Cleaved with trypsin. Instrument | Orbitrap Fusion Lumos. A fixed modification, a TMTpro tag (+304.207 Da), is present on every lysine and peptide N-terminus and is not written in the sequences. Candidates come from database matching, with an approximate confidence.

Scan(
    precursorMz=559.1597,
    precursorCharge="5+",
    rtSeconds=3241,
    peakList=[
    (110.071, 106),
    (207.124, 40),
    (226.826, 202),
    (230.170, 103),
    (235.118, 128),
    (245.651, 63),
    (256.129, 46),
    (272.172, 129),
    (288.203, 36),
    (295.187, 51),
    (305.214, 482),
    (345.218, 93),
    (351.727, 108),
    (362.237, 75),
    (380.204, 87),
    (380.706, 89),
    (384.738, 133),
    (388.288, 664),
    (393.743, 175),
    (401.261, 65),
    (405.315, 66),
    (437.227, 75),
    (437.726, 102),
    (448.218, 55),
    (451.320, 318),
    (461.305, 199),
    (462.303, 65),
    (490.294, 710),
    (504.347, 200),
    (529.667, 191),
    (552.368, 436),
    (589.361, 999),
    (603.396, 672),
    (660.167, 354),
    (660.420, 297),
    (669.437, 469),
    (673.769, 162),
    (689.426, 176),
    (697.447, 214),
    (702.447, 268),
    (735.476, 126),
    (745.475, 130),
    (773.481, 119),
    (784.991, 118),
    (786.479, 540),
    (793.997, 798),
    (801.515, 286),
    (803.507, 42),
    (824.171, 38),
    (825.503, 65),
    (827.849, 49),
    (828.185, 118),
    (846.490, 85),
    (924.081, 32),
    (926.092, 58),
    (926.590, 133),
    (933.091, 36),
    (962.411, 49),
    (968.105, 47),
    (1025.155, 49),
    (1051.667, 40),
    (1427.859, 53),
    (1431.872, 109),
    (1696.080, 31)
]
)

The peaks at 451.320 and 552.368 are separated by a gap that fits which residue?
That is a gap of 101.048, so it matches threonine (T) (residue mass 101.048).

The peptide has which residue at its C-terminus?
The residue is lysine (K).

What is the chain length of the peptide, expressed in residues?
The peptide is 15 residues long.

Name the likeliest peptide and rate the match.
- GQVLAKPGTIKPHTK	very high, 99%

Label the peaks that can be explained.
451.320 → y1
552.368 → y2
689.426 → y3
345.218 → y3++
786.479 → y4
393.743 → y4++
745.475 → y8++
793.997 → y9++
529.667 → y9+++
673.769 → y10+++
697.447 → y11+++
362.237 → b1
490.294 → b2
589.361 → b3
702.447 → b4
773.481 → b5
603.396 → b6++
669.437 → b11+++
384.738 → y4-H2O++
784.991 → y9-H2O++
462.303 → a2
207.124 → int. PH-CO
235.118 → int. PH
256.129 → int. PGT
504.347 → int. AK
801.515 → int. PGTIK
110.071 → immonium H
305.214 → intact tag

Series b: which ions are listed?
b1, b2, b3, b4, b5, b6 and b11.

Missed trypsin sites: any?
None present.

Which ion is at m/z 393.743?
The ion at m/z 393.743 is y4++, corresponding to the last 4 residues (PHTK), charge 2+.

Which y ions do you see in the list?
y1, y2, y3, y4, y8, y9, y10 and y11.